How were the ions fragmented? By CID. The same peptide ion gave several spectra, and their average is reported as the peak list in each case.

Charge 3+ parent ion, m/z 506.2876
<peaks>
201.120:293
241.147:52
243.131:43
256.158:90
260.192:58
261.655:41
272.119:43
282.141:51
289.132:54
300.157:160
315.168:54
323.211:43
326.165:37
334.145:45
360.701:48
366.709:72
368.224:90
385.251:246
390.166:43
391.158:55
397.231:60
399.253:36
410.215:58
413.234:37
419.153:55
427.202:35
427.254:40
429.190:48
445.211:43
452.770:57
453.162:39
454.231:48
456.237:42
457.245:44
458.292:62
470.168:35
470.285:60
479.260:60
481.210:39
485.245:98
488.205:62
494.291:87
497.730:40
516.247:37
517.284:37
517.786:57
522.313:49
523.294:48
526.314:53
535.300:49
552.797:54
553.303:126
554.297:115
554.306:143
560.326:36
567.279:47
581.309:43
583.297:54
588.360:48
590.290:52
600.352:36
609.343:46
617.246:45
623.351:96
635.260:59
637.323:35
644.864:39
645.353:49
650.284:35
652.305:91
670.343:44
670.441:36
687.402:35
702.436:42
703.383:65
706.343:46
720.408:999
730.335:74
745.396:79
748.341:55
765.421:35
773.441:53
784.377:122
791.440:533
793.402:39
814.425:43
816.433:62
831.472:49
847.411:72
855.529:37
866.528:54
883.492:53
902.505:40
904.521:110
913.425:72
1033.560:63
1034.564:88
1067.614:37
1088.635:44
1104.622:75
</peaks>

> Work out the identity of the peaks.
385.251: y3 | 522.313: y4 | 261.655: y4 2+ | 623.351: y5 | 720.408: y6 | 360.701: y6 2+ | 791.440: y7 | 904.521: y8 | 452.770: y8 2+ | 1033.560: y9 | 517.284: y9 2+ | 1104.622: y10 | 552.797: y10 2+ | 609.343: y11 2+ | 644.864: y12 2+ | 300.157: b3 | 413.234: b4 | 368.224: y3-NH3 | 703.383: y6-NH3 | 773.441: y7-H2O | 600.352: y11-H2O 2+ | 282.141: b3-H2O | 201.120: a2 | 243.131: EL internal | 256.158: ALA internal | 427.254: LAEL internal

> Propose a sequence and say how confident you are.
DIALAELAPTHPIR (0.99)

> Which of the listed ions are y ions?
y3, y4, y5, y6, y7, y8, y9, y10, y11 and y12.

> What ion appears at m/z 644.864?
m/z 644.864: y12 2+, the last 12 residues (ALAELAPTHPIR), charge 2+.